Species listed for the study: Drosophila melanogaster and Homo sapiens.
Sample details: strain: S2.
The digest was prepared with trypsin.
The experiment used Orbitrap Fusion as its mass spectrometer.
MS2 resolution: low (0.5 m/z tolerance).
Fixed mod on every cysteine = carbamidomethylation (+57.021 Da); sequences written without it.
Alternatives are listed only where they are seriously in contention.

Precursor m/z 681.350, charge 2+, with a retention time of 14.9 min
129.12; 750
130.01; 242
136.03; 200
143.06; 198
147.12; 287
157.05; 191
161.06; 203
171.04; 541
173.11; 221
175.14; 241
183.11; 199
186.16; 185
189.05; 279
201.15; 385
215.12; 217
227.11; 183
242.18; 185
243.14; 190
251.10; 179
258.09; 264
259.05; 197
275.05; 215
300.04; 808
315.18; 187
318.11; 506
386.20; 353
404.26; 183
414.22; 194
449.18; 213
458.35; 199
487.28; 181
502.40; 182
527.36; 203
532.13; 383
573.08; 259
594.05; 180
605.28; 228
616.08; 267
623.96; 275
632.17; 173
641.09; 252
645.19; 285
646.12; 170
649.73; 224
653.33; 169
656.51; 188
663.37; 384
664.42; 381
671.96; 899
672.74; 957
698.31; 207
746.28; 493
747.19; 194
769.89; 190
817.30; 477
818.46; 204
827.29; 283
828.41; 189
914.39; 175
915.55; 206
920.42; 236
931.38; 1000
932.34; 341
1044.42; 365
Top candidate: STEINATLQEQK (confident, 99%)
Mods: none
Elemental formula: C56H96N16O23
Matched intensity: 41%
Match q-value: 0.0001
Protein: WW domain-containing adapter protein with coiled-coil homolog (wcy, Q9VX88)
Observed mass: 1360.685 Da
Order not fixed by the main ion series: S1-T2, Q9-E10
Annotation:
129.12; 750 <none>
130.01; 242 <none>
136.03; 200 <none>
143.06; 198 <none>
147.12; 287 <y1>
157.05; 191 <none>
161.06; 203 <a2>
171.04; 541 <b2-H2O>
173.11; 221 <none>
175.14; 241 <none>
183.11; 199 <none>
186.16; 185 <none>
189.05; 279 <b2>
201.15; 385 <none>
215.12; 217 <none>
227.11; 183 <none>
242.18; 185 <none>
243.14; 190 <none>
251.10; 179 <none>
258.09; 264 <none>
259.05; 197 <none>
275.05; 215 <y2>
300.04; 808 <b3-H2O>
315.18; 187 <none>
318.11; 506 <b3>
386.20; 353 <none>
404.26; 183 <none>
414.22; 194 <none>
449.18; 213 <none>
458.35; 199 <none>
487.28; 181 <none>
502.40; 182 <none>
527.36; 203 <none>
532.13; 383 <y4>
573.08; 259 <none>
594.05; 180 <none>
605.28; 228 <none>
616.08; 267 <b6>
623.96; 275 <none>
632.17; 173 <none>
641.09; 252 <none>
645.19; 285 <y5>
646.12; 170 <none>
649.73; 224 <none>
653.33; 169 <none>
656.51; 188 <none>
663.37; 384 <none>
664.42; 381 <none>
671.96; 899 <precursor-H2O++>
672.74; 957 <none>
698.31; 207 <none>
746.28; 493 <y6>
747.19; 194 <y6 isotope>
769.89; 190 <none>
817.30; 477 <y7>
818.46; 204 <y7 isotope>
827.29; 283 <none>
828.41; 189 <none>
914.39; 175 <y8-NH3>
915.55; 206 <none>
920.42; 236 <none>
931.38; 1000 <y8>
932.34; 341 <y8 isotope>
1044.42; 365 <y9>